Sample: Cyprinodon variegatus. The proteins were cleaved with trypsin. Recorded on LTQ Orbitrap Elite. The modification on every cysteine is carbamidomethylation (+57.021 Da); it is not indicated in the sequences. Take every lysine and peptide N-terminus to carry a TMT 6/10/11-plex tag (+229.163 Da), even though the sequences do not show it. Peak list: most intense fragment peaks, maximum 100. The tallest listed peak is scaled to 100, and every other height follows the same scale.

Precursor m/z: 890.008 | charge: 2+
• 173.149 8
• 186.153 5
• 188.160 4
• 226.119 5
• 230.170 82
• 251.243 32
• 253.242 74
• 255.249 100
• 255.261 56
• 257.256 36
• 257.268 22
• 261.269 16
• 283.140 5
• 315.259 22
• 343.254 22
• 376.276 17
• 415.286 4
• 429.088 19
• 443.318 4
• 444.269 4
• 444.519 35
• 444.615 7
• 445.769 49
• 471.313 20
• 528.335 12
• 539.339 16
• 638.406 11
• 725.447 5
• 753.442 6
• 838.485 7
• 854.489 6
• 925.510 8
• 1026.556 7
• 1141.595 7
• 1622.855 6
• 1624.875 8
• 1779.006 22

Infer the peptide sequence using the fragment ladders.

The neutral mass calculated from the precursor m/z 890.008 and charge 2+ is 1778.001 Da.

y series from the C-terminal end, starting value H2O + H+ (19.018):
y1 376.276: +357.258 = K(+229.16)
y2 539.339: +163.063 = Y
y3 638.406: +99.067 = V
y5 838.485: +200.079 = tentatively A + E, order unknown
y6 925.510: +87.025 = S
y7 1026.556: +101.046 = T
The whole peptide (MH+) lies 752.45 above the last y ion, matching a stretch of undetermined residues

b-ion ladder, read starting at the N-terminus, from a single proton (1.007):
b1 343.254: +342.247 = L/I with the terminal +229.16
b2 471.313: +128.059 = Q
b3 528.335: +57.022 = G
b5 753.442: +225.107 = tentatively P + Q, order unknown
b6 854.489: +101.047 = T
b? 1141.595: +287.106 = a stretch of undetermined residues
From the end of the b ladder to the whole peptide (MH+, less water): 619.40 = a stretch of undetermined residues

Putting the steps together: LQG[225.107 Da]TS[200.079 Da]VYK. This is not a full sequence. Each L may be isoleucine.

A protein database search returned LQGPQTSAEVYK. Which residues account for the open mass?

- PQ: calculated 225.111, observed 225.107
- AE: calculated 200.080, observed 200.079
Peptide mass: 1777.998 Da (calculated).

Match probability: 99%
Ions assigned:
ion	m/z
whole tag	230.17
a1	315.26
p	1779.01
b1	343.25
b2	471.31
y1	376.28
y2	539.34
b3	528.34
y3	638.41
y6	925.51
y7	1026.56
y5	838.49
b9	1141.60
b6	854.49
b5	753.44
a5	725.45
int QGP	283.14
a2	443.32